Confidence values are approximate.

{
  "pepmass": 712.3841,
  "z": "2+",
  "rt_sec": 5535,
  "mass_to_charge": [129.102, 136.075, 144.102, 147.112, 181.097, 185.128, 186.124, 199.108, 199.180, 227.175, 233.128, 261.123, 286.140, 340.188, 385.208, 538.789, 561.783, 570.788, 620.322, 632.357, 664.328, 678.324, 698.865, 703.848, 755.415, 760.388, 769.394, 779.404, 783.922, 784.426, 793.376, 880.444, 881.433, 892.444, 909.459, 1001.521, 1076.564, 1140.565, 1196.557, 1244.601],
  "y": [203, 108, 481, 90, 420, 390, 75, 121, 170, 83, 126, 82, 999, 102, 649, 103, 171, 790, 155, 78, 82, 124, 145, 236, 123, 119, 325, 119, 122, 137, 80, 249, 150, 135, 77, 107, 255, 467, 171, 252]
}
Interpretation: IAVPYTGM[Oxidation]IVSTR (0.90)
Mods: oxidation on M8 | Calculated monoisotopic mass: 1422.7541 Da | Precursor error: -0.3 ppm | Share of listed intensity explained: 32% | Bond coverage: 4 of 12 | Protein: Iron-only hydrogenase maturation rSAM protein HydG (hydG, C0D3S4) | Organism: [Clostridium] asparagiforme
Fragment ions: 136.08 imm Y, 185.13 b2+, 538.79 y10-CH4SO++, 561.78 y10-H2O++, 570.79 y10++, 620.32 y11++, 779.40 y7+, 880.44 y8+, 1076.56 y10-CH4SO+, 1140.57 y10+

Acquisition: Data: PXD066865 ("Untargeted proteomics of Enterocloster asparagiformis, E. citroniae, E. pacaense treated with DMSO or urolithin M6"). Sample conditions: material: cell lysate; treatment: vehicle (DMSO); time: 4 h. The digesting enzyme was trypsin. The peptides were measured on Orbitrap Fusion.